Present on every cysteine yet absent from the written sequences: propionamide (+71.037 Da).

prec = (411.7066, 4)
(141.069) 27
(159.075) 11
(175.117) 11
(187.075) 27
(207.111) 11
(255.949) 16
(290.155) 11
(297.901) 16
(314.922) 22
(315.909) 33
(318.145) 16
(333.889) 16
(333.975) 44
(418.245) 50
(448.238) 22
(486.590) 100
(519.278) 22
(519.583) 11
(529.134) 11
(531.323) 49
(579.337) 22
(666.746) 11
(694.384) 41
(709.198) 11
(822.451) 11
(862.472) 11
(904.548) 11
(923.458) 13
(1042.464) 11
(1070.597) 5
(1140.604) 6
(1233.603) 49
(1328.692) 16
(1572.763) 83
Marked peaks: y1 at 175.117, y3 at 418.245, y4 at 531.323, y5 at 694.384, y6 at 822.451, y11 3+ at 448.238, y12 3+ at 486.590, y13 at 1572.763, b2 at 187.075, a2 at 159.075
Match: ADDGKSFTQYLKDR (confidence 99%)
Modified residues: none
Calculated monoisotopic mass: 1642.7951 Da
Precursor mass error: +1.3 ppm
Share of listed intensity explained: 49%
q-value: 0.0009
Observed mass: 1642.797 Da

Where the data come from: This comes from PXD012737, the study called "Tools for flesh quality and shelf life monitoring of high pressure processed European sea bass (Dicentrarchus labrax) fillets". The sample was sourced from Dicentrarchus labrax. Sample details: run type: pooled QC. Protease used: trypsin. The mass spectrometer used for acquisition was TripleTOF 5600.